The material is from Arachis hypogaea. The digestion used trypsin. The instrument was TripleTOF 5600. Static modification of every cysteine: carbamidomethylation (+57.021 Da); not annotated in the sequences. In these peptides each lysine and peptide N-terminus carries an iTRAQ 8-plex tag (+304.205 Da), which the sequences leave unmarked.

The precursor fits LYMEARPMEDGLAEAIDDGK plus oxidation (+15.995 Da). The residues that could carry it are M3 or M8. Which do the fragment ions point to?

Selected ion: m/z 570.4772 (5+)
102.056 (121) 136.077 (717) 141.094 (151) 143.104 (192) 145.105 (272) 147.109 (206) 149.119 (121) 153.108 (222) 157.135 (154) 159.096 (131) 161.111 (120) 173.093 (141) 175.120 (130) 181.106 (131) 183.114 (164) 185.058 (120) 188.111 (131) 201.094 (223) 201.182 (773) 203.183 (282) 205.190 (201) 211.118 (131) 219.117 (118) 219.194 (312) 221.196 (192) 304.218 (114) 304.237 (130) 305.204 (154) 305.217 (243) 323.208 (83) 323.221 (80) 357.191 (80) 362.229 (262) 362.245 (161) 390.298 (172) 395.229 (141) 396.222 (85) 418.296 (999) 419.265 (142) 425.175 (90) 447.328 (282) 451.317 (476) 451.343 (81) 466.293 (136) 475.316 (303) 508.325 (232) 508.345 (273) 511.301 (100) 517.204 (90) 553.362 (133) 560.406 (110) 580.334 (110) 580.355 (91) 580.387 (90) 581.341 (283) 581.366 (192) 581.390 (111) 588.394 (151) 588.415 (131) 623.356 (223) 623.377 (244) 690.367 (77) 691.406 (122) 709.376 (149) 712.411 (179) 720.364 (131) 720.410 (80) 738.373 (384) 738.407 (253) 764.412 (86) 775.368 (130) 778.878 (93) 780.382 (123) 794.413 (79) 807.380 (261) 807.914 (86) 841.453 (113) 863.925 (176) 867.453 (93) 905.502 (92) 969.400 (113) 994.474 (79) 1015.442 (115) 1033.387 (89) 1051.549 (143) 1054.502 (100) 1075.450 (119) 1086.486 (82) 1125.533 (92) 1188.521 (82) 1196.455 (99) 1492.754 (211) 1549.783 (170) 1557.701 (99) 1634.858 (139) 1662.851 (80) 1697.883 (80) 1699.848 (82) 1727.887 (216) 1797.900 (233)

The site of modification is M8; the peptide is LYMEARPM[Oxidation]EDGLAEAIDDGK. The ion evidence from b3 at 712.411 and b4 at 841.453 matches a modified M8 and not a modification on M3.

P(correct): 98%
Peak identities: 102.06 = imm E, 136.08 = imm Y, 305.22 = whole tag, 357.19 = int(EAR), 390.30 = a1, 418.30 = b1, 451.32 = y1, 508.35 = y2, 553.36 = a2, 581.37 = b2, 623.36 = y3, 712.41 = b3, 738.41 = y4, 778.88 = b10++, 807.38 = b11++, 841.45 = b4, 863.93 = b12++, 905.50 = y6-NH3, 1051.55 = y7, 1125.53 = y18-H2O++, 1492.75 = b10-CH4SO, 1549.78 = b11-CH4SO, 1662.85 = b12-CH4SO, 1797.90 = b13